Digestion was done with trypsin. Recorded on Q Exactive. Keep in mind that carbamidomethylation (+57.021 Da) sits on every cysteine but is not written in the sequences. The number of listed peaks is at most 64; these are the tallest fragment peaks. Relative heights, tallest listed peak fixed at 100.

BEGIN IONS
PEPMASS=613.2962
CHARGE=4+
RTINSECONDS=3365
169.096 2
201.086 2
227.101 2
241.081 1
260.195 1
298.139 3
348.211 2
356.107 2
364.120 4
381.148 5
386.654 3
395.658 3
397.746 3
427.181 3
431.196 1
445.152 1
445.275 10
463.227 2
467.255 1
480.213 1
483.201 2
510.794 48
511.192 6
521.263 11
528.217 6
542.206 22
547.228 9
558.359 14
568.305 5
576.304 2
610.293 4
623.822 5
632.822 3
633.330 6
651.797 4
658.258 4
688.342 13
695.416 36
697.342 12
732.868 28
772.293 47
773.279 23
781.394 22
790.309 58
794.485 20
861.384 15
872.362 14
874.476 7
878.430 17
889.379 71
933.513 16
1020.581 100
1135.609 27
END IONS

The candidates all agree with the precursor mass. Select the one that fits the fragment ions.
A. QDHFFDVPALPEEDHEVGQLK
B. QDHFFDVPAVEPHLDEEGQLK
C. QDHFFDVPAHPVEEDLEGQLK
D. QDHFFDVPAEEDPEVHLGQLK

Option D, QDHFFDVPAEEDPEVHLGQLK. Matched fragment ions of the b and y series: 11 for A, 11 for B, 12 for C and 21 for D.

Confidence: high, 99%
Peak assignments:
169.096 PA internal
201.086 AE internal
227.101 PE internal
260.195 y2
298.139 PAE internal
348.211 y6++
364.120 b3-NH3
381.148 b3
386.654 b6-H2O++
395.658 b6++
397.746 y7++
427.181 PAEE internal
445.152 AEED internal
445.275 y4
463.227 PEVH internal
510.794 y9++
511.192 b4-NH3
521.263 y14+++
528.217 b4
542.206 PAEED internal
547.228 DHFF internal
558.359 y5
568.305 y10++
623.822 y11-H2O++
632.822 y11++
633.330 PEVHLG internal
658.258 b5-NH3
688.342 y12-H2O++
695.416 y6
697.342 y12++
732.868 y13++
772.293 b6-H2O
773.279 b6-NH3
781.394 y14++
790.309 b6
794.485 y7
861.384 a7
872.362 b7-NH3
889.379 b7
1020.581 y9
1135.609 y10